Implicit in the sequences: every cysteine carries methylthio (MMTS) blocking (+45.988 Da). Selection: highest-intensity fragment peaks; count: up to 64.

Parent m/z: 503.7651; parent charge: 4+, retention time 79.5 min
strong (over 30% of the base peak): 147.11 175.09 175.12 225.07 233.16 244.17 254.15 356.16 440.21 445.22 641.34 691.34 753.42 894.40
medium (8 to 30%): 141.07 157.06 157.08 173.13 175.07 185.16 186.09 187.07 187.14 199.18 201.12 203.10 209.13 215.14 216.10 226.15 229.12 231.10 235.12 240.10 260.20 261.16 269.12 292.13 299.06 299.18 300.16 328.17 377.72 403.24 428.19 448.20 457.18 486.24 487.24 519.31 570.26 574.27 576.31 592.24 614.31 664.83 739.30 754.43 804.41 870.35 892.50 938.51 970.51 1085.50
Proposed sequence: IGELSALTEQSNKPYHPK (very likely, 90%)
Molecular formula: C89H142N24O29
Calculated monoisotopic mass: 2011.0375 Da
Share of listed intensity explained: 18%
Cleavages seen: 7 of 17
Protein: Protein DSF2 (DSF2, P38213)
Species: Saccharomyces cerevisiae
Residues whose order the peaks leave open: I1-E3, L4-L7, E9-Q10, S11-K13, P14-H16
Peak assignments:
- 244.17: y2
- 147.11: y1
- 641.34: y5
- 300.16: b3
- 664.83: y11^2+
- 970.51: y8
- 226.15: y2-H2O
- 614.31: y10^2+

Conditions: Sample organism: Saccharomyces cerevisiae. Sample conditions: material: whole cell lysate, affinity pulldown eluate; medium: YPD; time: mid-exponential phase. For digestion, trypsin was used. What were the spectra measured on? Q Exactive.